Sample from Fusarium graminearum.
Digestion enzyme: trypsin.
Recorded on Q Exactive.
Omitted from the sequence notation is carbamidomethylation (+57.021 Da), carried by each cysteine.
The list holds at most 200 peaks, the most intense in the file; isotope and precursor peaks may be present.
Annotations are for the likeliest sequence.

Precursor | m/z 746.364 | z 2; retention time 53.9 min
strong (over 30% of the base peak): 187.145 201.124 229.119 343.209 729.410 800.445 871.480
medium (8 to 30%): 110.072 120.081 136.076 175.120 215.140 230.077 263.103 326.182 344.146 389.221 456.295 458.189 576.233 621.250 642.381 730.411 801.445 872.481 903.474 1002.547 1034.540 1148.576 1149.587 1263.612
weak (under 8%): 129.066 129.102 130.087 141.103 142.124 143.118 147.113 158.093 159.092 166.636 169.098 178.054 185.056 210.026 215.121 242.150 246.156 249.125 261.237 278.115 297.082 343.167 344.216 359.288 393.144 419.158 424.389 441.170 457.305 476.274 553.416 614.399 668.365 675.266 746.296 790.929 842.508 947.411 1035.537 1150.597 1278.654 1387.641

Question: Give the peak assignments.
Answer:
immonium Y	136.076
internal-PA-CO	141.103
y1-NH3+	158.093
immonium W	159.092
internal-PA	169.098
y1+	175.120
a2+	201.124
b2+	229.119
internal-DN	230.077
y2+	246.156
internal-NY	278.115
y3-NH3+	326.182
y3+	343.209
b3+	344.146
y3+ isotope	344.216
internal-DNY	393.144
y4+	456.295
b4+	458.189
b5+	621.250
y5+	642.381
b6-NH3+	675.266
y6+	729.410
y6+ isotope	730.411
y7+	800.445
y7+ isotope	801.445
y8+	871.480
y8+ isotope	872.481
y9+	1034.540
y9+ isotope	1035.537
y10+	1148.576
y10+ isotope	1149.587
y10+ 2nd isotope	1150.597
y11+	1263.612

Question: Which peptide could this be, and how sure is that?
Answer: DLDNYAASWLPAR - 99%